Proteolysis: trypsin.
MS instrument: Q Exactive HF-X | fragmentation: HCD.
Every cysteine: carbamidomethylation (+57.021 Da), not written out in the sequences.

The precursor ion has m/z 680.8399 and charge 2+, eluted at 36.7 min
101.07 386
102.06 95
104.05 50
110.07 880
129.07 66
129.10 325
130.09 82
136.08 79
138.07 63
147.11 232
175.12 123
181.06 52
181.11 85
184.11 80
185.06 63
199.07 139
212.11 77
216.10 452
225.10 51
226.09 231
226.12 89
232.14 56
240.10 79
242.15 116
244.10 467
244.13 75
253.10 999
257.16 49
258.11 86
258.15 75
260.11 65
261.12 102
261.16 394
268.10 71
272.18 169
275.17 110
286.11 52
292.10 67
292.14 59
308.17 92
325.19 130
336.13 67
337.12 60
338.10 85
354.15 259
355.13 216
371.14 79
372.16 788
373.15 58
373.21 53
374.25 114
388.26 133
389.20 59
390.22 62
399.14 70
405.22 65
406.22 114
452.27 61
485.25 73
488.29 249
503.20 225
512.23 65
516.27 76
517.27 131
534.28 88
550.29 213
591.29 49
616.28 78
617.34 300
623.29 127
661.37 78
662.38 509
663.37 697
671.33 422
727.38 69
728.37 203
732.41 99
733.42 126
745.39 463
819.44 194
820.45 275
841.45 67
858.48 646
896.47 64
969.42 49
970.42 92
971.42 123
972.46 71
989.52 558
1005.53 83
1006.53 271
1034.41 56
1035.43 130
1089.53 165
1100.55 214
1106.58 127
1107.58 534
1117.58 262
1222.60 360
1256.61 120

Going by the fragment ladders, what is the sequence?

In neutral form, the 2+ precursor at m/z 680.8399 has a mass of 1359.665 Da.

The y series goes from the C-terminus, and its starting value is water plus a proton (19.018):
y1 147.11: +128.09 = K
y2 261.16: +114.05 = N
y3 374.25: +113.09 = L/I
y4 488.29: +114.04 = N
y5 617.34: +129.05 = E
y6 745.39: +128.05 = Q
y7 858.48: +113.09 = L/I
y8 989.52: +131.04 = M
y9 1117.58: +128.06 = Q
From the last y ion up to MH+: 243.09 = a gap consistent with D + Q, or E + N, or G + W

b series read N-terminus first; origin at a proton (1.007):
b2 244.10: +243.09 = a gap consistent with D + Q, or E + N, or G + W
b3 372.16: +128.06 = Q
b4 503.20: +131.04 = M
b5 616.28: +113.08 = L/I

Result: (243.09 Da)QMLQENLNK, incomplete where a mass is shown. L is written for L/I.

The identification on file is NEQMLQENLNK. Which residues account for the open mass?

- NE: calculated 243.086, observed 243.09
Calculated mass 1359.645 Da; observed 1359.665 Da.

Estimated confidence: 0.99
What each peak is: 101.07 -> imm. Q; 102.06 -> imm. E; 104.05 -> imm. M; 129.10 -> y1-H2O; 130.09 -> y1-NH3; 147.11 -> y1; 216.10 -> a2; 226.09 -> b2-H2O; 244.10 -> b2; 244.13 -> y2-NH3; 261.16 -> y2; 354.15 -> b3-H2O; 355.13 -> b3-NH3; 372.16 -> b3; 373.21 -> y6^2; 374.25 -> y3; 488.29 -> y4; 503.20 -> b4; 550.29 -> y9-H2O^2; 616.28 -> b5; 617.34 -> y5; 727.38 -> y6-H2O; 728.37 -> y6-NH3; 745.39 -> y6; 841.45 -> y7-NH3; 858.48 -> y7; 969.42 -> b8-H2O; 989.52 -> y8; 1100.55 -> y9-NH3; 1117.58 -> y9